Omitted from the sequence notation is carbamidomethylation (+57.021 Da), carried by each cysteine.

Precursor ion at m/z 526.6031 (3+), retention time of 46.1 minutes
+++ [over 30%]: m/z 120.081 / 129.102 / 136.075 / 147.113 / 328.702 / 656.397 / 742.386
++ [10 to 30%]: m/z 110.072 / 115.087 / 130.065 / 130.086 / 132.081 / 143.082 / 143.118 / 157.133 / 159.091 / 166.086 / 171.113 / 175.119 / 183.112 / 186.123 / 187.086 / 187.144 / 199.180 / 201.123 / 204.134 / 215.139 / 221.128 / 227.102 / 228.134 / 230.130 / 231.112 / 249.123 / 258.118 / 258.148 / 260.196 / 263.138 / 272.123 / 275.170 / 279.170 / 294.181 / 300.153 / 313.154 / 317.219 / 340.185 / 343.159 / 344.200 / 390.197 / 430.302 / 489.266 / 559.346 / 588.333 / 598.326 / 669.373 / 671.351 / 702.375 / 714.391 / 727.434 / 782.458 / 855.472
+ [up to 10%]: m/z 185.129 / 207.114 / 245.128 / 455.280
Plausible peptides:
* LNDLWAYNVVDQK: 0.99
Mods: none
Calculated monoisotopic mass: 1576.7886 Da
Bond coverage: 8 of 12
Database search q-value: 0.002
Assigned peaks: 147.113: y1, 275.170: y2, 390.197: y3, 489.266: y4, 588.333: y5, 702.375: y6, 228.134: b2, 343.159: b3, 129.102: y1-H2O, 130.086: y1-NH3, 187.086: y3-NH3++, 136.075: imm. Y, 159.091: imm. W

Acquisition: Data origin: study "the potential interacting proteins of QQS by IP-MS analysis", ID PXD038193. The sample under study is from Arabidopsis thaliana. The sample: material: anthers; time: flower stage 12-15; genotype: QQS overexpression (35S:QQS-Flag); extract: anti-FLAG immunoprecipitation. Digestion of the proteins employed trypsin. Which instrument and fragmentation? LTQ and HCD.